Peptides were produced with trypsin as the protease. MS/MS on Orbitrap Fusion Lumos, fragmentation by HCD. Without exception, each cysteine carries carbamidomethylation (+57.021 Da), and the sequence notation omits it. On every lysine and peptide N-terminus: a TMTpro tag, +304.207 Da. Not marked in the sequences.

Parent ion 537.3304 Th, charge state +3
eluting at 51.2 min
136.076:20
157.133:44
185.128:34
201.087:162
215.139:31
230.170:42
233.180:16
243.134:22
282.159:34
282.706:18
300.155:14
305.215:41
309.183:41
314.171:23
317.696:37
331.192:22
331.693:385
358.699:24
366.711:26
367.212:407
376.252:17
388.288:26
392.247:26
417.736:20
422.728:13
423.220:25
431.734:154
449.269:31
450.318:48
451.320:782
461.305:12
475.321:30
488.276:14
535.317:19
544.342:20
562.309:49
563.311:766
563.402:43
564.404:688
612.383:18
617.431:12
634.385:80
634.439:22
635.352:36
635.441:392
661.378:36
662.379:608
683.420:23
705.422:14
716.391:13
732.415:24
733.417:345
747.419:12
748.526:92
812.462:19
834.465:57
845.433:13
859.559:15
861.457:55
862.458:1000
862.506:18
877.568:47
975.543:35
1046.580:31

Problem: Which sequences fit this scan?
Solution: SGNVAELALK (confidence 99%)

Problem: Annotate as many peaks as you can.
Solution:
| m/z | ion |
|---|---|
| 451.320 | y1 |
| 564.404 | y2 |
| 282.706 | y2 2+ |
| 635.441 | y3 |
| 748.526 | y4 |
| 877.568 | y5 |
| 392.247 | b1 |
| 449.269 | b2 |
| 563.311 | b3 |
| 662.379 | b4 |
| 733.417 | b5 |
| 862.458 | b6 |
| 975.543 | b7 |
| 1046.580 | b8 |
| 617.431 | y3-H2O |
| 859.559 | y5-H2O |
| 716.391 | b5-NH3 |
| 845.433 | b6-NH3 |
| 535.317 | a3 |
| 634.385 | a4 |
| 705.422 | a5 |
| 834.465 | a6 |
| 157.133 | int LA-CO |
| 185.128 | int LA |
| 201.087 | int AE |
| 215.139 | int EL-CO |
| 243.134 | int EL |
| 300.155 | int VAE |
| 314.171 | int AEL |
| 305.215 | tag ion |

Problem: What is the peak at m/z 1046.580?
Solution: The peak at m/z 1046.580 is the ion b8, which here means the first 8 residues (SGNVAELA), charge 1+.